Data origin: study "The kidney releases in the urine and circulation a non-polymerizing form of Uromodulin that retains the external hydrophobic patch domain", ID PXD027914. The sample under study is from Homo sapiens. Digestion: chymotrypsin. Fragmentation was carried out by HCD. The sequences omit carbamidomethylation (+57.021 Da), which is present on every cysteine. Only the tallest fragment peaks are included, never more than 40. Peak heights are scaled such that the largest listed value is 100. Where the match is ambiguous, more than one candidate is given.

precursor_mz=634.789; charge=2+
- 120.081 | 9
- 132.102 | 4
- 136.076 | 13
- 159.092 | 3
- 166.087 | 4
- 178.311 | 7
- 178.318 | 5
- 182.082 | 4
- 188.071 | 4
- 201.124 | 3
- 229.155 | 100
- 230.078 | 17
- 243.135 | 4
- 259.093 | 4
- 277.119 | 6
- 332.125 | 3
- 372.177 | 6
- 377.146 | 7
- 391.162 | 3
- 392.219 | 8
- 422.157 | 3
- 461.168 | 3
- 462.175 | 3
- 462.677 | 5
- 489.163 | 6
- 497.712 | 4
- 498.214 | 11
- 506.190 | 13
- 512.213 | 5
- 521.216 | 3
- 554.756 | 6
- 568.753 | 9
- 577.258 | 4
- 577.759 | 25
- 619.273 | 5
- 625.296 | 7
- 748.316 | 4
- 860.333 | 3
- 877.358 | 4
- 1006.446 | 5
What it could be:
- DNFEIEEYPL (very high, 99%)
PTMs: none
Molecular formula: C58H81N11O21
Explained intensity: 64%
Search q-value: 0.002
From protein: Polypeptide N-acetylgalactosaminyltransferase 18 (GALNT18, Q6P9A2)
Residues: 286-295
Peak assignments:
mz,ion
229.155,y2+
230.078,b2+
506.190,b4+
136.076,immonium Y
120.081,immonium F
392.219,y3+
377.146,b3+
277.119,internal FE
372.177,internal EIE
489.163,b4-NH3+
619.273,b5+
877.358,b7+
243.135,internal EI
259.093,internal EE
132.102,y1+
748.316,b6+
422.157,internal EEY
391.162,internal NFE
860.333,b7-NH3+